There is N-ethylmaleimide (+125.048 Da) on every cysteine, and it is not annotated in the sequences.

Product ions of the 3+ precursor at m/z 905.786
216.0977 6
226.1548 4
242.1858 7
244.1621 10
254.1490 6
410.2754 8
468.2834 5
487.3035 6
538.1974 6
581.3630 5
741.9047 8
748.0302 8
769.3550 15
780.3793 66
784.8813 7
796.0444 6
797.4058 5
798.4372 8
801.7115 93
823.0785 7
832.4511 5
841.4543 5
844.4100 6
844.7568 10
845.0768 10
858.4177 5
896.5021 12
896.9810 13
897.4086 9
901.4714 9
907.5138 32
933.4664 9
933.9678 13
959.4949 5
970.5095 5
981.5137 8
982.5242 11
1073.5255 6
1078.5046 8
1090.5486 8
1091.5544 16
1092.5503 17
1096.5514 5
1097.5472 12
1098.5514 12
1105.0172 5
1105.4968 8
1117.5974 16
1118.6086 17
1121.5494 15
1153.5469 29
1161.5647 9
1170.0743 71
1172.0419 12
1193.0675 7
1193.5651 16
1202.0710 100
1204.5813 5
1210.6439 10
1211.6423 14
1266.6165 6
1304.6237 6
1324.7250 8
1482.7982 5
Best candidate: ALKPPCDLSM(ox)QSVEVTGTTEGVRR
Est. probability: 0.90
Also possible: none found
Modifications: oxidation on M10; Matched intensity: 45%; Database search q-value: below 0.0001; Source protein: Long-chain-fatty-acid--CoA ligase 1 (Acsl1, P18163); Residues: 50-73; Organism: Rattus norvegicus; Order not shown by the fragments: A1-L2, C6-D7, L8-E20, G21-V22
Ion assignments:
216.0977 6 unknown
226.1548 4 unknown
242.1858 7 unknown
244.1621 10 y4 2+
254.1490 6 unknown
410.2754 8 b4
468.2834 5 unknown
487.3035 6 y4
538.1974 6 internal PPCD
581.3630 5 unknown
741.9047 8 unknown
748.0302 8 unknown
769.3550 15 unknown
780.3793 66 unknown
784.8813 7 unknown
796.0444 6 unknown
797.4058 5 unknown
798.4372 8 unknown
801.7115 93 y21 3+
823.0785 7 unknown
832.4511 5 unknown
841.4543 5 unknown
844.4100 6 y22 3+
844.7568 10 unknown
845.0768 10 unknown
858.4177 5 unknown
896.5021 12 unknown
896.9810 13 unknown
897.4086 9 unknown
901.4714 9 y17-CH4SO 2+
907.5138 32 unknown
933.4664 9 y17 2+
933.9678 13 y17 2+ isotope
959.4949 5 y9-NH3
970.5095 5 unknown
981.5137 8 unknown
982.5242 11 unknown
1073.5255 6 unknown
1078.5046 8 unknown
1090.5486 8 unknown
1091.5544 16 unknown
1092.5503 17 unknown
1096.5514 5 unknown
1097.5472 12 unknown
1098.5514 12 unknown
1105.0172 5 y19 2+
1105.4968 8 unknown
1117.5974 16 unknown
1118.6086 17 unknown
1121.5494 15 y20-CH4SO 2+
1153.5469 29 y20 2+
1161.5647 9 unknown
1170.0743 71 y21-CH4SO 2+
1172.0419 12 unknown
1193.0675 7 b22 2+
1193.5651 16 y21-NH3 2+
1202.0710 100 y21 2+
1204.5813 5 unknown
1210.6439 10 unknown
1211.6423 14 unknown
1266.6165 6 unknown
1304.6237 6 unknown
1324.7250 8 unknown
1482.7982 5 unknown

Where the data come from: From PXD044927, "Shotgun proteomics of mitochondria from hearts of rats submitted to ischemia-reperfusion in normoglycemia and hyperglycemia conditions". This one is from Rattus norvegicus. Sample details: material: cardiac mitochondria; treatment: ex vivo ischemia-reperfusion; medium: hyperglycemic Krebs-Henseleit buffer. Proteolytic enzyme: trypsin. Measurements were performed with Q Exactive HF as the instrument.